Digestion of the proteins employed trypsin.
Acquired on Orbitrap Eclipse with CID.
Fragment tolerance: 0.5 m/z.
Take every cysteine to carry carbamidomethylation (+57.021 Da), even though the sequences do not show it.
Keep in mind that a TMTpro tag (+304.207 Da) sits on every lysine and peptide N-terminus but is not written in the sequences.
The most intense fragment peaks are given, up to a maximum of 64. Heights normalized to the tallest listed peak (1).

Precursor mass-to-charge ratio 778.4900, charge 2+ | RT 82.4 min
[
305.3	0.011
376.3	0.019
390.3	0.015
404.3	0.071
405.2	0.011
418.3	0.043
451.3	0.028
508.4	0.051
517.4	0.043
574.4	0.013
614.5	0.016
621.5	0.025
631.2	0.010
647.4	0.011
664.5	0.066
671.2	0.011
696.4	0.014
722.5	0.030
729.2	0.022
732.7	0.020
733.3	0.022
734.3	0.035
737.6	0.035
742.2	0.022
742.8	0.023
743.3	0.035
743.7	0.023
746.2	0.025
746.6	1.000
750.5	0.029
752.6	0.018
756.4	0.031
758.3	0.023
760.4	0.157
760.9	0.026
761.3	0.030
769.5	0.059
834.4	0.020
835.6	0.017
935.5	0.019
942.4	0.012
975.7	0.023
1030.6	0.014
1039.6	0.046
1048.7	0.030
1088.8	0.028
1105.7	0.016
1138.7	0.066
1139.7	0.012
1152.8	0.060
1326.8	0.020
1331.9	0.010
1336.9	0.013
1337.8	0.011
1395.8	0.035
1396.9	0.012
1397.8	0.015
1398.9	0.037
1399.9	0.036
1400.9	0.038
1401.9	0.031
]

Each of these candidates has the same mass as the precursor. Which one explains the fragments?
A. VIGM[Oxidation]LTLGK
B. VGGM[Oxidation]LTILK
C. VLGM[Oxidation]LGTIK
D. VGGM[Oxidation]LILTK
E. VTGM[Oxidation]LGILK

A. How many b and y ions match? 15 for A, 4 for B, 11 for C, 4 for D and 5 for E.

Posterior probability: 99%
Peak assignments: 451.3 (y1); 508.4 (y2); 621.5 (y3); 722.5 (y4); 418.3 (y5++); 1039.6 (y7); 1152.8 (y8); 404.3 (b1); 517.4 (b2); 574.4 (b3); 834.4 (b5); 1048.7 (b7); 1105.7 (b8); 1030.6 (b7-H2O); 376.3 (a1); 769.5 (p-H2O++); 405.2 (b1 iso1)